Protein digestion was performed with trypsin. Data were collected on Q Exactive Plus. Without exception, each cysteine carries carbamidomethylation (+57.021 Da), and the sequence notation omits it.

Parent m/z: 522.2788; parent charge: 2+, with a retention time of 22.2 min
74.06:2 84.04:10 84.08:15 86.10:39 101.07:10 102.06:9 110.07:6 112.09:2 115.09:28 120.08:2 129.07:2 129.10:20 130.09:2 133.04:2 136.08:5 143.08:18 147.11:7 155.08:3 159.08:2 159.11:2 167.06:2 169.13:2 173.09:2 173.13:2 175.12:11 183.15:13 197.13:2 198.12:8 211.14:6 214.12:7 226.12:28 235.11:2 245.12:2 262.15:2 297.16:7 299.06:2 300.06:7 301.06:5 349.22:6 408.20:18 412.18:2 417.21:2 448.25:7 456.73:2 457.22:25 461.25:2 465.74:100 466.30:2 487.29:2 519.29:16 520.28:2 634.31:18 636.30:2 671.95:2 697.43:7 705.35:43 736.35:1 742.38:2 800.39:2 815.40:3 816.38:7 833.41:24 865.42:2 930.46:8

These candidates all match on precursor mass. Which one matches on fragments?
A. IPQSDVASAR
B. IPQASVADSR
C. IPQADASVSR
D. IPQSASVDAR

Final answer: C, IPQADASVSR.

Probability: 0.99
Assignments: 465.74 = y9++, 705.35 = y7, 86.10 = imm L/I, 226.12 = internal-PQ, 457.22 = y9-NH3++, 833.41 = y8, 634.31 = y6, 408.20 = y8-H2O++, 519.29 = y5, 183.15 = a2, 175.12 = y1, 84.04 = imm Q-NH3, 101.07 = imm Q, 930.46 = y9, 198.12 = internal-PQ-CO, 297.16 = internal-PQA, 448.25 = y4, 816.38 = y8-NH3, 211.14 = b2, 815.40 = y8-H2O, 412.18 = internal-PQAD, 262.15 = y2, 245.12 = y2-NH3, 112.09 = imm R-NH3, 159.08 = internal-AS, 417.21 = y8++, 456.73 = y9-H2O++